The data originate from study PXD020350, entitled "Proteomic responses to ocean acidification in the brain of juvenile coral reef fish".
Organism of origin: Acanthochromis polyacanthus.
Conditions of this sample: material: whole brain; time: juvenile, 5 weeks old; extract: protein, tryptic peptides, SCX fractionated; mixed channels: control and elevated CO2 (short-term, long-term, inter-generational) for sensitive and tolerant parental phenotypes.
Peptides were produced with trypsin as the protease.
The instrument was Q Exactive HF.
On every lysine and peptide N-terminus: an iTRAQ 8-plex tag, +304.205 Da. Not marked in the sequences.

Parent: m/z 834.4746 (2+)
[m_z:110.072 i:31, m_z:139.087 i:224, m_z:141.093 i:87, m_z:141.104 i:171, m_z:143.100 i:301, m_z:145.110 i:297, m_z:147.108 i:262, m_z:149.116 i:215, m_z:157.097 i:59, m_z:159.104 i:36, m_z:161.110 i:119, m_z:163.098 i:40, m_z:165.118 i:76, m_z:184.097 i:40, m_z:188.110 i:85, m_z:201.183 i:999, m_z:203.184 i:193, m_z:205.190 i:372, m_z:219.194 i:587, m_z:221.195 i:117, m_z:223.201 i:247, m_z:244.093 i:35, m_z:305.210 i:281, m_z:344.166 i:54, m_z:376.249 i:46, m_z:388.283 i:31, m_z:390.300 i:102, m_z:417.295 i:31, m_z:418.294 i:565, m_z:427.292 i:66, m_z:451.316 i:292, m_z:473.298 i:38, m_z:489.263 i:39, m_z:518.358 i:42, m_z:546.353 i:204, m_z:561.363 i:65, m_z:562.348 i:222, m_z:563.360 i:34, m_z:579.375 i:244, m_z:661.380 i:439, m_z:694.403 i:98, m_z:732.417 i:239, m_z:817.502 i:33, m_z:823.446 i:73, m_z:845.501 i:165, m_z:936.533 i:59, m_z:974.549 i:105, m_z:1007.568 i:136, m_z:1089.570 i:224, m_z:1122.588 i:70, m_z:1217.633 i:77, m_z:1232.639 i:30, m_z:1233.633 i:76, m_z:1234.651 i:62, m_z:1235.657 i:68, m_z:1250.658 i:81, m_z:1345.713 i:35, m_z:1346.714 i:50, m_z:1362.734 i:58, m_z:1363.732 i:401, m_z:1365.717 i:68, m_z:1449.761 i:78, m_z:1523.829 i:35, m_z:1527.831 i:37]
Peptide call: LQDALEDQK (very strong)
PTMs: only the fixed ones | Chemical formula: C58[13C]14H122N18[15N]2O24 | Calculated mass: 1666.9351 Da | Precursor mass error: -0.3 ppm | Share of listed intensity explained: 40% | Bonds covered: 8 of 8 | Source protein: Keratin 18a, tandem duplicate 1 (A0A3Q1G7P9) | Stretches of unproven order: none
Peak assignments:
y_1 +K	451.32
y_2 +Q	579.38
y_3 +D	694.40
y_4 +E	823.45
y_5 +L	936.53
y_6 +A	1007.57
y_7 +D	1122.59
y_8 +Q	1250.66
b_1 +L	418.29
b_2 +Q	546.35
b_3 +D	661.38
b_4 +A	732.42
b_5 +L	845.50
b_6 +E	974.55
b_7 +D	1089.57
b_8 +Q	1217.63
y_2-H2O	561.36
y_2-NH3	562.35
y_8-H2O	1232.64
y_8-NH3	1233.63
a_1	390.30
a_2	518.36
a_5	817.50
cleaved tag	305.21